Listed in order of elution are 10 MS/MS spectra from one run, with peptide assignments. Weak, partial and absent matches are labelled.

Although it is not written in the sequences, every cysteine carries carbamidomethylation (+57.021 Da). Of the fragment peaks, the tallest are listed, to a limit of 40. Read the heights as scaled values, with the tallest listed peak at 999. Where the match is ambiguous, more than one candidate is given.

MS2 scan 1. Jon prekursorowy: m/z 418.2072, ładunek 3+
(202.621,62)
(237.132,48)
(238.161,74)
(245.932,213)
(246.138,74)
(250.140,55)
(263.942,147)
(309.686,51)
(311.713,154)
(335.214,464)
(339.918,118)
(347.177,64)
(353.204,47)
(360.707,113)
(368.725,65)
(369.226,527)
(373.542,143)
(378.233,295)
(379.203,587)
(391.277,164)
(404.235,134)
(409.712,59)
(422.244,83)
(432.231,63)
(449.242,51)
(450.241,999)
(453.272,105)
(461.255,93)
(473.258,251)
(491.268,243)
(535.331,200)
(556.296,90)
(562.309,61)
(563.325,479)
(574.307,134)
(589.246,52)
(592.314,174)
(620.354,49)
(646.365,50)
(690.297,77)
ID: R(+6.02)TDALTSS(+79.97)PGR(+6.02)
Reliability: 80%
Alternatives: R(+6.02)TDALTS(+79.97)SPGR(+6.02) (20%)
The doubt is over which residue is modified.
Protein match: DNA replication licensing factor MCM2 (MCM2, P49736)
Assigned peaks (best match): {"238.161": "y2 +GR(+6.02)", "335.214": "y3 +P", "589.246": "y5 +SS(+79.97)", "690.297": "y6 +T", "379.203": "b3 +R(+6.02)TD", "450.241": "b4 +A", "563.325": "b5 +L", "404.235": "y4-H3PO4", "202.621": "y4-H3PO4++", "491.268": "y5-H3PO4", "246.138": "y5-H3PO4++", "592.314": "y6-H3PO4", "353.204": "y7-H3PO4++", "432.231": "b4-H2O", "646.365": "b6-H2O", "422.244": "a4", "535.331": "a5"}

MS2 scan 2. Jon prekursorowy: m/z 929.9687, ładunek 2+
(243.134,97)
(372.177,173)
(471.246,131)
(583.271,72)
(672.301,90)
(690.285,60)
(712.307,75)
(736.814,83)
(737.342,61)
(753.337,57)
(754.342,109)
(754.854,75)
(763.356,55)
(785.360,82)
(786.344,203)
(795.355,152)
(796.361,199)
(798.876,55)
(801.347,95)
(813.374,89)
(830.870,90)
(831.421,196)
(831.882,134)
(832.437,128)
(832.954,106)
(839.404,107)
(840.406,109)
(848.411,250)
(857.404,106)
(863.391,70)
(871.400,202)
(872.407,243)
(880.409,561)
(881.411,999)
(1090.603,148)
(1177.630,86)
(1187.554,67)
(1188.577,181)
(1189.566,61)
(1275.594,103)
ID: IEEVLSPEGSPSK(+4.03)SPS(+79.97)K(+4.03)
Reliability: 35%
Alternatives: IEEVLSPEGSPSK(+4.03)S(+79.97)PSK(+4.03) (30%); IEEVLSPEGS(+79.97)PSK(+4.03)SPSK(+4.03) (15%); IEEVLSPEGSPS(+79.97)K(+4.03)SPSK(+4.03) (10%)
The doubt is over which residue is modified.
Protein match: Gamma-adducin (ADD3, Q9UEY8)
Assigned peaks (best match): {"1188.577": "y11", "243.134": "b2 +IE", "372.177": "b3 +E", "471.246": "b4 +V", "1090.603": "y11-H3PO4", "1177.630": "y12-H3PO4"}

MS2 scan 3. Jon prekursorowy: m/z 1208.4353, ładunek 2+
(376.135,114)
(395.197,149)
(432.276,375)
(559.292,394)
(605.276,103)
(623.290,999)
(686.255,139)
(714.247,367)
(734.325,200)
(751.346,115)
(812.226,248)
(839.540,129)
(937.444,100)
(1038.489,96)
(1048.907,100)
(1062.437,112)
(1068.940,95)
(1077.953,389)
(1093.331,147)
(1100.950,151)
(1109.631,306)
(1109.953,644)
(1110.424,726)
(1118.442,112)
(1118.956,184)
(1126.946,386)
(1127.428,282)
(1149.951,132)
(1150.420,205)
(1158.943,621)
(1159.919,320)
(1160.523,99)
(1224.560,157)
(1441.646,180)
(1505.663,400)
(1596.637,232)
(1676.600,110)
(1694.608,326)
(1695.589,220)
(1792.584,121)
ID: YGGDS(+79.97)DHPS(+79.97)DGETSVQPMM(+15.99)TK as its M+1 isotope
Reliability: 90%
Mods: phosphorylation on S5, phosphorylation on S9 and oxidation on M19
Calculated mass: 2413.8481 Da
Matched intensity: 46%
Bonds covered: 7 of 20
Protein match: Microprocessor complex subunit DGCR8 (DGCR8, Q8WYQ5)
Assigned peaks: {"395.197": "y3 +M(+15.99)TK", "623.290": "y5 +PM", "751.346": "y6 +Q", "937.444": "y8 +SV", "1038.489": "y9 +T", "1224.560": "y11 +GE", "812.226": "b7", "1792.584": "b16", "559.292": "y5-CH4SO", "605.276": "y5-H2O", "734.325": "y6-NH3", "1505.663": "y14-H3PO4", "1048.907": "y19-H3PO4++", "714.247": "b7-H3PO4", "1093.331": "b10-H3PO4", "1694.608": "b16-H3PO4", "1158.943": "parent-H3PO4++", "376.135": "internal PMM(+15.99)"}

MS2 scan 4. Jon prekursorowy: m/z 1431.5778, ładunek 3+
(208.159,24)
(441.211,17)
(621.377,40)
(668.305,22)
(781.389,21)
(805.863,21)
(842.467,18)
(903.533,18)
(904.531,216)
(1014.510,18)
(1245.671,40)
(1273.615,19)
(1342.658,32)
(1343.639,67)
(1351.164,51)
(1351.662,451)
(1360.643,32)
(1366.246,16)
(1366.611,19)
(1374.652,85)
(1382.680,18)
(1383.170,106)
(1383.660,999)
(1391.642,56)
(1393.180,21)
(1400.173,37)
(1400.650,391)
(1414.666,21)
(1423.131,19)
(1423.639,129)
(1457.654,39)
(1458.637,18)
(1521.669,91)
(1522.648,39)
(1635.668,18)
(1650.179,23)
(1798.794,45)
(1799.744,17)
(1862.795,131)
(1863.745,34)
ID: no reliable match

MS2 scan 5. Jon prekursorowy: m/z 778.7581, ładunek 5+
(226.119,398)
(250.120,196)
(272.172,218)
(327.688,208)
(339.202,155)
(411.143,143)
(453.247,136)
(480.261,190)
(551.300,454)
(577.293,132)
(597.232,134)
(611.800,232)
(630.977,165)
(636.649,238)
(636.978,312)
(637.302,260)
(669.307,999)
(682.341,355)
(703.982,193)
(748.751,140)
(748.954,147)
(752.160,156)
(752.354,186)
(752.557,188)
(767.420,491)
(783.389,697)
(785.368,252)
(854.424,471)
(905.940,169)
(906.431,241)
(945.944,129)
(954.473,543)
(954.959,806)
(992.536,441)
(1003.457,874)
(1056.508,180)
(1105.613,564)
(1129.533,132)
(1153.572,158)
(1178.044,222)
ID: QHS(+79.97)NPGHAGPFPVVSVHNTTINPTS(+79.97)PTTATMANANR(+6.02)
Reliability: 35%
Alternatives: QHSNPGHAGPFPVVS(+79.97)VHNTTINPTS(+79.97)PTTATMANANR(+6.02) (25%); QHSNPGHAGPFPVVSVHNT(+79.97)TINPTS(+79.97)PTTATMANANR(+6.02) (10%); QHSNPGHAGPFPVVSVHNTT(+79.97)INPTS(+79.97)PTTATMANANR(+6.02) (5%)
The doubt is over which residue is modified.
Assigned peaks (best match): {"480.261": "y4", "551.300": "y5 +A", "682.341": "y6 +M", "783.389": "y7 +T", "854.424": "y8 +A", "1056.508": "y10 +TT", "1153.572": "y11 +P", "577.293": "y11++", "1129.533": "b21++", "611.800": "y12-H3PO4++", "411.143": "b7-NH3++", "597.232": "b11-NH3++", "1178.044": "b22-NH3++", "226.119": "internal AGP"}

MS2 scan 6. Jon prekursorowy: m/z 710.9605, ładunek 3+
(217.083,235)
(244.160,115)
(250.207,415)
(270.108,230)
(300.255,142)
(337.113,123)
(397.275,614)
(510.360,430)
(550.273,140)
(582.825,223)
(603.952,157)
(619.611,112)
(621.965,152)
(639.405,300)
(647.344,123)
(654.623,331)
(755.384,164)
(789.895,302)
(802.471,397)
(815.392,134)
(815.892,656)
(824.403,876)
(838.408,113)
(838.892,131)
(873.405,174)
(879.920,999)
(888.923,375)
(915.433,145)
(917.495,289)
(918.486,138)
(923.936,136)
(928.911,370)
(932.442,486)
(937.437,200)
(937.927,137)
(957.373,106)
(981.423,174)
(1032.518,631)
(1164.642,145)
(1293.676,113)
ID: ASES(+79.97)S(+79.97)SEEK(+4.03)DDYEIFVK(+4.03)
Reliability: 55%
Alternatives: AS(+79.97)ESS(+79.97)SEEK(+4.03)DDYEIFVK(+4.03) (30%); ASES(+79.97)SS(+79.97)EEK(+4.03)DDYEIFVK(+4.03) (10%)
The doubt is over which residue is modified.
Protein match: Protein SON (SON, P18583)
Assigned peaks (best match): {"250.207": "y2 +VK(+4.03)", "397.275": "y3 +F", "510.360": "y4 +I", "639.405": "y5 +E", "802.471": "y6 +Y", "917.495": "y7 +D", "1032.518": "y8 +D", "1164.642": "y9 +K(+4.03)", "582.825": "y9++", "1293.676": "y10 +E", "647.344": "y10++", "755.384": "y12++ +SE", "838.892": "y13++ +S(+79.97)", "789.895": "y13-H3PO4++", "873.405": "y14-H3PO4++", "937.927": "y15-H3PO4++", "981.423": "y16-H3PO4++", "270.108": "b3-H2O", "217.083": "internal SE"}

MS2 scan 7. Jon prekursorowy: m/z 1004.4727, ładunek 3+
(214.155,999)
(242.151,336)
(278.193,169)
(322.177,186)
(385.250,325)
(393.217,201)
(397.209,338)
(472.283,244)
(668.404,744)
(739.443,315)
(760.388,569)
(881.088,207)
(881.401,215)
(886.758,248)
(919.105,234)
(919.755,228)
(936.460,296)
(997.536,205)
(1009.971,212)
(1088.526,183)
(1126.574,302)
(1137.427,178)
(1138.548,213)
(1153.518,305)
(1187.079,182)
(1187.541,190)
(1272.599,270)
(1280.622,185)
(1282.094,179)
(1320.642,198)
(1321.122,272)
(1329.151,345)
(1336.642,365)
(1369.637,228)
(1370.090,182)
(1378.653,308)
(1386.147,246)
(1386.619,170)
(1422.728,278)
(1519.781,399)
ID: QLPALDGSLM(+15.99)GPES(+79.97)PPAQEEEAPVSPHK(+4.03)
Reliability: 90%
Mods: oxidation on M10, phosphorylation on S14 and a SILAC label on K28
Calculated mass: 3010.3933 Da
Matched intensity: 59%
Bonds covered: 10 of 27
Protein match: Protein KRI1 homolog (KRI1, Q8N9T8)
Assigned peaks: {"385.250": "y3 +PHK(+4.03)", "472.283": "y4 +S", "668.404": "y6 +PV", "739.443": "y7 +A", "997.536": "y9 +EE", "1126.574": "y10 +E", "1422.728": "y13 +PAQ", "1519.781": "y14 +P", "760.388": "y14++", "1187.541": "y22++", "242.151": "b2 +QL", "936.460": "y18-H3PO4++", "1009.971": "y19-H3PO4++", "1138.548": "y22-H3PO4++", "1336.642": "y26-H3PO4++", "322.177": "b3-NH3", "393.217": "b4-NH3", "214.155": "a2", "397.209": "internal PALD"}

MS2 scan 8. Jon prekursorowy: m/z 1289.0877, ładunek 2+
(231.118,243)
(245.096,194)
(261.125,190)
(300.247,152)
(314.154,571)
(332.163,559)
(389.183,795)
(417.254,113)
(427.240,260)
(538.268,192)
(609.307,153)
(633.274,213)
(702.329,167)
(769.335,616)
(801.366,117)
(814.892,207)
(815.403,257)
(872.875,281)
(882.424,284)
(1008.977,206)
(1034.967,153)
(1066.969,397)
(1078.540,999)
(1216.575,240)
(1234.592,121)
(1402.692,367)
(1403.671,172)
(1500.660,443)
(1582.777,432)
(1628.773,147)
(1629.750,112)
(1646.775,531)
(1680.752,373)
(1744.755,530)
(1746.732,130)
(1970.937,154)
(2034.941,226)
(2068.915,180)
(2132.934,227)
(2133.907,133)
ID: VMTIPYQPM(+15.99)PASS(+79.97)PVICAGGQDR(+6.02)
Reliability: 85%
Alternatives: VMTIPYQPM(+15.99)PAS(+79.97)SPVICAGGQDR(+6.02) (10%)
The doubt is over which residue is modified.
Mods: oxidation on M9, phosphorylation on S13 and a heavy SILAC label on R23
Calculated mass: 2576.1570 Da
Matched intensity: 78%
Bonds covered: 10 of 22
Protein match: Poly(rC)-binding protein 1 (PCBP1, Q15365)
Assigned peaks (best match): {"538.268": "y5", "609.307": "y6 +A", "769.335": "y7 +C", "882.424": "y8 +I", "1078.540": "y10 +PV", "1500.660": "y14", "1744.755": "y16 +PM(+15.99)", "872.875": "y16++", "2132.934": "y19 +PYQ", "1066.969": "y19++", "231.118": "b2 +VM", "332.163": "b3 +T", "1234.592": "y12-H3PO4", "1402.692": "y14-H3PO4", "1646.775": "y16-H3PO4", "1680.752": "y16-CH4SO", "2034.941": "y19-H3PO4", "1034.967": "y19-CH4SO++", "314.154": "b3-H2O", "427.240": "b4-H2O", "815.403": "b7-H2O", "245.096": "internal PM(+15.99)", "261.125": "internal PY", "389.183": "internal PYQ", "633.274": "internal PYQPM(+15.99)"}

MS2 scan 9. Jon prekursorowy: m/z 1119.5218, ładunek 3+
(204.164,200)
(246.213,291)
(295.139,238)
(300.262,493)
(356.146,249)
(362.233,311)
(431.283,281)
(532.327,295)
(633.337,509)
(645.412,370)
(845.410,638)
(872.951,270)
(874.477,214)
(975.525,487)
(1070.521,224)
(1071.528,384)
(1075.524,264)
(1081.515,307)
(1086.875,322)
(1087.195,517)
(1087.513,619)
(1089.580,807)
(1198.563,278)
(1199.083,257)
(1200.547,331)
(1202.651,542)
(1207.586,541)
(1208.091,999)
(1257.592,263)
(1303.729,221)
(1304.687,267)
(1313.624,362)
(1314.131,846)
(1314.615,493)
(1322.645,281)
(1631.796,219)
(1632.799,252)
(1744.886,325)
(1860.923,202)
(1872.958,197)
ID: IK(+4.03)EEEPDPEEWQLSGDS(+79.97)TLNTNDLTHLR(+6.02)
Reliability: 45%
Alternatives: IK(+4.03)EEEPDPEEWQLS(+79.97)GDSTLNTNDLTHLR(+6.02) (40%); IK(+4.03)EEEPDPEEWQLSGDST(+79.97)LNTNDLTHLR(+6.02) (10%)
The doubt is over which residue is modified.
Protein match: Transcription factor Sp3 (SP3, Q02447)
Assigned peaks (best match): {"431.283": "y3 +HLR(+6.02)", "532.327": "y4 +T", "645.412": "y5 +L", "874.477": "y7 +ND", "975.525": "y8 +T", "1089.580": "y9 +N", "1202.651": "y10 +L", "1303.729": "y11 +T", "246.213": "b2 +IK(+4.03)", "633.337": "b5 +EEE", "845.410": "b7 +PD", "1071.528": "b9 +PE", "1200.547": "b10 +E", "1631.796": "y15-H3PO4", "1744.886": "y16-H3PO4", "872.951": "y16-H3PO4++", "1872.958": "y17-H3PO4", "1207.586": "y21-H3PO4++", "1313.624": "y23-H3PO4++", "1086.875": "parent-H3PO4+++", "356.146": "internal EEP", "1208.091": "y21-H3PO4++ 13C", "1314.131": "y23-H3PO4++ 13C", "1632.799": "y15-H3PO4 13C"}

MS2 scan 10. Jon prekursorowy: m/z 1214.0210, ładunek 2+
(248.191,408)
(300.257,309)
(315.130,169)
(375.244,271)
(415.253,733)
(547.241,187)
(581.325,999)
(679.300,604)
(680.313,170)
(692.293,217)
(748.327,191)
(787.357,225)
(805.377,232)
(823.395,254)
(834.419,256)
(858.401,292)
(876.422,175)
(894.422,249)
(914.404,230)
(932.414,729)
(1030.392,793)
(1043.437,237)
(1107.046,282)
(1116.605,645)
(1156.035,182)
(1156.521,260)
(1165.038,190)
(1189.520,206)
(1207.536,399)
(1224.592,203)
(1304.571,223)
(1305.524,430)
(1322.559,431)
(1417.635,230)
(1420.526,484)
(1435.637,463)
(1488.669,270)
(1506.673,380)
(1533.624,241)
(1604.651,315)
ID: STGSVDYLALDFQPSS(+79.97)PS(+79.97)PHR(+6.02)
Reliability: 90%
Mods: phosphorylation on S16, phosphorylation on S18 and a heavy SILAC label on R21
Calculated mass: 2426.0288 Da
Matched intensity: 64%
Bonds covered: 8 of 20
Protein match: GRB2-associated-binding protein 2 (GAB2, Q9UQC2)
Assigned peaks: {"415.253": "y3 +PHR(+6.02)", "679.300": "y5 +PS(+79.97)", "1030.392": "y8 +PSS(+79.97)", "1305.524": "y10 +FQ", "1420.526": "y11 +D", "1533.624": "y12 +L", "1604.651": "y13 +A", "547.241": "b6", "823.395": "b8 +YL", "894.422": "b9 +A", "581.325": "y5-H3PO4", "748.327": "y6-H3PO4", "932.414": "y8-H3PO4", "1207.536": "y10-H3PO4", "1322.559": "y11-H3PO4", "1435.637": "y12-H3PO4", "1506.673": "y13-H3PO4", "315.130": "b4-H2O", "692.293": "b7-H2O", "805.377": "b8-H2O", "876.422": "b9-H2O", "1165.038": "parent-H3PO4++"}

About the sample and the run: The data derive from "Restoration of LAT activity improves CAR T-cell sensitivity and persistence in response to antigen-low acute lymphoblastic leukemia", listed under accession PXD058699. Origin (species): Homo sapiens. Experimental condition: strain: Jurkat (CD22BBz CAR clone) co-incubated with NALM6; material: cells; time: 15 min co-incubation; extract: phosphopeptides (TiO2 and Fe-NTA enrichment); fraction: high pH fraction 5. Proteins were proteolysed with trypsin. The instrument in this experiment was Q Exactive HF-X; ions were fragmented by HCD.